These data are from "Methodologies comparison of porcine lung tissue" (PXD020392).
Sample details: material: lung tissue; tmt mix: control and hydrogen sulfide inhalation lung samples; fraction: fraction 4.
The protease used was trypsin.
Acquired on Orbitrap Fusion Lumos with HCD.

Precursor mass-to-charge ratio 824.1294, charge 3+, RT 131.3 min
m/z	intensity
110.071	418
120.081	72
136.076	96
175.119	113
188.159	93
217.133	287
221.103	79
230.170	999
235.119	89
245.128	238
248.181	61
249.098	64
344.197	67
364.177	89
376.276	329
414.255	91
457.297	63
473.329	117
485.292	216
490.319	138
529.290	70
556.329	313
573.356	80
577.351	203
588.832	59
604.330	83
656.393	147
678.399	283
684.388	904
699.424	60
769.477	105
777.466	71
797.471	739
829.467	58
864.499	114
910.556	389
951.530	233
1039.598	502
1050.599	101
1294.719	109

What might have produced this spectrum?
{"(tmt)-PSAAQLLEHPFVSSVTSNK(tmt)": "99%"}

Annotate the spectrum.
{"y1": 376.276, "y2": 490.319, "y3": 577.351, "y4": 678.399, "y5": 777.466, "y6": 864.499, "y7": 951.530, "y8": 1050.599, "y10": 1294.719, "b2": 414.255, "b3": 485.292, "b4": 556.329, "b5": 684.388, "b6": 797.471, "b7": 910.556, "b8": 1039.598, "b9^2+": 588.832, "a3": 457.297, "a5": 656.393, "a6": 769.477, "internal-PF-28": 217.133, "internal-HP": 235.119, "internal-PF": 245.128, "internal-PFV": 344.197, "imm H": 110.071, "imm F": 120.081, "tag ion": 230.170}

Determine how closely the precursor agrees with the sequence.
That is an error of +1.2 ppm, since the calculated m/z is 824.1284.

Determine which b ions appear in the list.
b2, b3, b4, b5, b6, b7, b8 and b9.

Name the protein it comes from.
non-specific serine/threonine protein kinase (STK10, A0A0B8RVG3), residues 283 to 301.

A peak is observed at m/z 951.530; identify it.
The peak at m/z 951.530 is assigned to y7, which represents the last 7 residues (SSVTSNK), charge 1+.